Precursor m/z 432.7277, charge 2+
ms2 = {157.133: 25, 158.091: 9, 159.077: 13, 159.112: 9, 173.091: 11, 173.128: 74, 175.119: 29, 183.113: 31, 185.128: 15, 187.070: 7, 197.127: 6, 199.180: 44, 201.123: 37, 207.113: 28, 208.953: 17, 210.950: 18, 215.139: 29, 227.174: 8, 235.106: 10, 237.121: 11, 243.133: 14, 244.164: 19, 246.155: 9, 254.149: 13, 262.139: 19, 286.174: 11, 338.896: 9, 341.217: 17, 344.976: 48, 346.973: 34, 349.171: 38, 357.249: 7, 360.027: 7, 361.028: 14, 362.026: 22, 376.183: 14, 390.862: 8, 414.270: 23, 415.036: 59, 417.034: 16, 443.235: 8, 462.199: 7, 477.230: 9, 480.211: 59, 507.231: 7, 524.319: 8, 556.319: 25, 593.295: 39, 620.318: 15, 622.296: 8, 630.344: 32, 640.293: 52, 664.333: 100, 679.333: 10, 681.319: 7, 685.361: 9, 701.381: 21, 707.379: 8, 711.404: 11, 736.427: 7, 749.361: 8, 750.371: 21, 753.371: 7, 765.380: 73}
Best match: VTAIMSDK
Confidence in the match: 99%
Other candidates: none
Modifications: none
Elemental formula: C36H65N9O13S
Error: -1.6 ppm
Backbone bonds with an ion: 6 of 7
Protein: Elongation factor TuB, chloroplastic-like (LOC107822214, A0A1S4CSG9)
Location: 428-435
Measured neutral mass: 863.441 Da
Interpreted peaks:
y2 262.139
y3 349.171
y4 480.211
y5 593.295
y6 664.333
y7 765.380
b2 201.123
y4-H2O 462.199
b2-H2O 183.113
b3-H2O 254.149
a2 173.128
a3 244.164
int. TAI 286.174

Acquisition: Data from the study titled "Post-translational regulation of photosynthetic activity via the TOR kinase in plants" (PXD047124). Source species: Nicotiana benthamiana. The sample: material: leaf; treatment: biotin labelling; time: 30 min; extract: streptavidin enrichment of biotinylated proteins. Digestion: trypsin. Spectra from Q Exactive, fragmentation method HCD.